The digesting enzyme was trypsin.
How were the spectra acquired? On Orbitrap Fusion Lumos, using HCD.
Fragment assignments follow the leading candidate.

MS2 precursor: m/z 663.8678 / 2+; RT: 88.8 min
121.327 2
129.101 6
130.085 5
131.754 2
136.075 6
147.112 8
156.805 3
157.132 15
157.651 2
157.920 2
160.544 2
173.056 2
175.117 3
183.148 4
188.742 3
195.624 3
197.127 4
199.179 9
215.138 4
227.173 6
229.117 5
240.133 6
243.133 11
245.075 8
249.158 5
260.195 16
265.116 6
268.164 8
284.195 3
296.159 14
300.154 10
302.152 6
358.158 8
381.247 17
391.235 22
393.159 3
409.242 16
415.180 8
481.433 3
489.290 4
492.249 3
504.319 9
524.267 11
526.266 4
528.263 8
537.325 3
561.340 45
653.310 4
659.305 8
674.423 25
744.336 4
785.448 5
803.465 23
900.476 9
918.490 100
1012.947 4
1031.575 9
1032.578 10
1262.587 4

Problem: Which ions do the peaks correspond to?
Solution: 147.112 [y1 +K]; 260.195 [y2 +L]; 391.235 [y3 +M]; 504.319 [y4 +L]; 561.340 [y5 +G]; 674.423 [y6 +I]; 803.465 [y7 +E]; 918.490 [y8 +D]; 1031.575 [y9 +I]; 296.159 [b3 +[Gln->pyro-Glu]-QLA]; 409.242 [b4 +I]; 524.267 [b5 +D]; 653.310 [b6 +E]; 129.101 [y1-H2O]; 130.085 [y1-NH3]; 785.448 [y7-H2O]; 900.476 [y8-H2O]; 197.127 [a2]; 268.164 [a3]; 381.247 [a4]; 215.138 [int. EI-CO]; 229.117 [int. ID]; 243.133 [int. EI]; 245.075 [int. DE]; 284.195 [int. IGL]; 300.154 [int. AID]; 302.152 [int. GLM]; 358.158 [int. IDE]; 415.180 [int. DEIG]; 1032.578 [y9 13C]

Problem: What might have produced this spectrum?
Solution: [Gln->pyro-Glu]-QLAIDEIGLMLK (99%)

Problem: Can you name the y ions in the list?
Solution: y1, y2, y3, y4, y5, y6, y7, y8 and y9.